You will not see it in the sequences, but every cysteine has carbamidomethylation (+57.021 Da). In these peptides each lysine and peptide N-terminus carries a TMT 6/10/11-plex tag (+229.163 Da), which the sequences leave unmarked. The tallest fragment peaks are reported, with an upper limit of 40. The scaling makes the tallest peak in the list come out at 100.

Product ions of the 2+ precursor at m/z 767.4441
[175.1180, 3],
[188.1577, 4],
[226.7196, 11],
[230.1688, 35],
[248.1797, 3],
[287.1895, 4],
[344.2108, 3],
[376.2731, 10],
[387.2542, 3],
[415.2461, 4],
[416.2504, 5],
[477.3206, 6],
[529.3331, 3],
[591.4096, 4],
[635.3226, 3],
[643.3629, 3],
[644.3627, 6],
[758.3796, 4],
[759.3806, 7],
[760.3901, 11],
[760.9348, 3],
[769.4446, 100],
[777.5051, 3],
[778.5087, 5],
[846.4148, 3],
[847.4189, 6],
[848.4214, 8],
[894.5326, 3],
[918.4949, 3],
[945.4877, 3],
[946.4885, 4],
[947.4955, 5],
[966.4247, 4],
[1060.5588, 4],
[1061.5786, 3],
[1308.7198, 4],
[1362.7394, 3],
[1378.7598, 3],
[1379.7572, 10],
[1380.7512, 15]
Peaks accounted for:
230.1688 → whole tag
287.1895 → b1
344.2108 → b2
376.2731 → y1
387.2542 → a3
415.2461 → b3
477.3206 → y2
643.3629 → b5
758.3796 → b6
Candidates, best first: {"GGAIDDSVITK": "90%"}
Modifications: only the fixed ones
Molecular formula: C61[13C]8H118N14[15N]2O22
Theoretical neutral mass: 1532.8816 Da
Mass error: -5.2 ppm
Intensity explained: 22%
Bond coverage: 7 of 10
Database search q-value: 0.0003
Observed mass: 1532.874 Da
Order not fixed by the main ion series: I4-D5, S7-I9

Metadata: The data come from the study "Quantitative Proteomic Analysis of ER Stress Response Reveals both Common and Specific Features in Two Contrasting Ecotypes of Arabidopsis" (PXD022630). The sample is from Arabidopsis thaliana. Recorded for this sample: material: whole seedlings. Digest: trypsin. For these measurements the instrument was Q Exactive and fragmentation was done by HCD.